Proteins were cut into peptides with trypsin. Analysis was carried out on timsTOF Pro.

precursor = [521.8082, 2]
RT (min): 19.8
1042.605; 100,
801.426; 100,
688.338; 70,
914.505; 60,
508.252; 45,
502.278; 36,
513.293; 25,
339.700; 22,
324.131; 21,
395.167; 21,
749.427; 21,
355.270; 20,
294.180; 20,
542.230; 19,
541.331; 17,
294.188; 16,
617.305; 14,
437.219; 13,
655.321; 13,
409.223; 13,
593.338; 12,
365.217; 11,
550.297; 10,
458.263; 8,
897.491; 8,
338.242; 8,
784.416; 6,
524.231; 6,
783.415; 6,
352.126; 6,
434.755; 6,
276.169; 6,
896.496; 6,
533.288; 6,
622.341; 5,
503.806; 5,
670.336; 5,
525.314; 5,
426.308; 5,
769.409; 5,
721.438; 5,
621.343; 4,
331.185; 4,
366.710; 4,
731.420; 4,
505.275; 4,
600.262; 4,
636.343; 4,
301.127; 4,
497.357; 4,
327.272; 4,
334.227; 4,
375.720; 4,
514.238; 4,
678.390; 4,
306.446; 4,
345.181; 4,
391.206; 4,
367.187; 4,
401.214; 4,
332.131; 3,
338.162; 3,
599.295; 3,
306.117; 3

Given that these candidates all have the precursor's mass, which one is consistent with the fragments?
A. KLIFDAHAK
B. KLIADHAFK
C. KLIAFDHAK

B = KLIADHAFK. b and y ions matched to peaks: 6 for A, 15 for B and 8 for C.

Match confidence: 99%
Labelled peaks: y(2)-H2O at 276.169, y(2) at 294.180, internal ADH at 324.131, a(3) at 327.272, b(6)-NH3++ at 331.185, b(3)-NH3 at 338.242, b(6)++ at 339.700, b(3) at 355.270, y(3) at 365.217, b(7)-NH3++ at 366.710, internal ADHA at 395.167, y(7)++ at 401.214, b(4) at 426.308, y(4) at 502.278, precursor-NH3++ at 513.293, b(5) at 541.331, y(5)-H2O at 599.295, y(5) at 617.305, y(6)-H2O at 670.336, b(6) at 678.390, y(6) at 688.338, a(7) at 721.438, b(7)-H2O at 731.420, b(7) at 749.427, y(7)-H2O at 783.415, y(7)-H2O isotope at 784.416, y(7) at 801.426, b(8) at 896.496, y(8)-NH3 at 897.491, y(8) at 914.505, precursor at 1042.605